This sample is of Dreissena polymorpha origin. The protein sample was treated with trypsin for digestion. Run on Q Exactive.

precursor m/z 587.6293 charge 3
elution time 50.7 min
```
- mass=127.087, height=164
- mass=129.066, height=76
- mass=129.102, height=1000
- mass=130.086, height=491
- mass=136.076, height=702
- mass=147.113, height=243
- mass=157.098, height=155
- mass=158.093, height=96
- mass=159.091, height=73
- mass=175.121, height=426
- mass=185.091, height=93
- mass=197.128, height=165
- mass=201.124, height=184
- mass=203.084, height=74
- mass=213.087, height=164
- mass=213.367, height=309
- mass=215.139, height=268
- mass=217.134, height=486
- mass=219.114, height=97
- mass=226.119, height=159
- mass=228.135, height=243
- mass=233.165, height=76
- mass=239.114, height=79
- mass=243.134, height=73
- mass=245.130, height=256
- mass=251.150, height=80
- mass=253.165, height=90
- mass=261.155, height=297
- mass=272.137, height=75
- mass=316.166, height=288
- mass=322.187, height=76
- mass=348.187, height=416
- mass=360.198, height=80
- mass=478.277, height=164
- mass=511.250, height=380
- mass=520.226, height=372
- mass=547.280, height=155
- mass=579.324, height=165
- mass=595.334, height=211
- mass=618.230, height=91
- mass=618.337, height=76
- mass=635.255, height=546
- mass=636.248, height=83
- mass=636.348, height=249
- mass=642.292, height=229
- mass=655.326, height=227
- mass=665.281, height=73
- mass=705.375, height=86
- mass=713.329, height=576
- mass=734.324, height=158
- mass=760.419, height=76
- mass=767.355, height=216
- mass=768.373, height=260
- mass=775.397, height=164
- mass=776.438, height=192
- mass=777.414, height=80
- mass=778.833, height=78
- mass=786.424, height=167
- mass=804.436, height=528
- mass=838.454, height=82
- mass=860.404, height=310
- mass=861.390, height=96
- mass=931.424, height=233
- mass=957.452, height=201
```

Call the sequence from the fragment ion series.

At charge 3+, a precursor m/z of 587.6293 gives a neutral mass of 1759.866 Da.

y ions: C-terminus first, starting mass water plus a proton (19.018):
y1 147.113: +128.095 = K
y2 261.155: +114.042 = N
y3 348.187: +87.032 = S
y4 511.250: +163.063 = Y
y5 642.292: +131.042 = M
y6 713.329: +71.037 = A
y7 860.404: +147.075 = F
y8 957.452: +97.048 = P
Beyond the last y ion, up to the whole peptide (MH+): 803.42 = unidentified residues

b series, read from the N-terminus, beginning at a proton (1.007):
b2 228.135: +227.128 = a gap that may be A + R, or L/I + N, or Q + V (this step gives no order)
b4 478.277: +250.142 = a gap that may be H + L/I (this step gives no order)
b5 579.324: +101.047 = T
b6 636.348: +57.024 = G
b8 804.436: +168.088 = a gap that may be A + P (this step gives no order)

What the steps support is (227.128 Da)(250.142 Da)TG(168.088 Da)PFAMYSNK; they leave the rest open.

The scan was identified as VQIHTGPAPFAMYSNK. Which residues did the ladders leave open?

The gap of 227.128 is VQ, calculated 227.127.
The gap of 250.142 is IH, calculated 250.143.
The gap of 168.088 is PA, calculated 168.090.
Its calculated mass is 1759.872 Da, and the precursor gives 1759.866.

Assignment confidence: 99%
Peak assignments:
  147.113 y1+
  261.155 y2+
  348.187 y3+
  511.250 y4+
  642.292 y5+
  713.329 y6+
  860.404 y7+
  957.452 y8+
  228.135 b2+
  478.277 b4+
  579.324 b5+
  636.348 b6+
  804.436 b8+
  129.102 y1-H2O+
  130.086 y1-NH3+
  618.337 b6-H2O+
  786.424 b8-H2O+
  776.438 a8+
  226.119 int GPA
  316.166 int APF
  136.076 Y immonium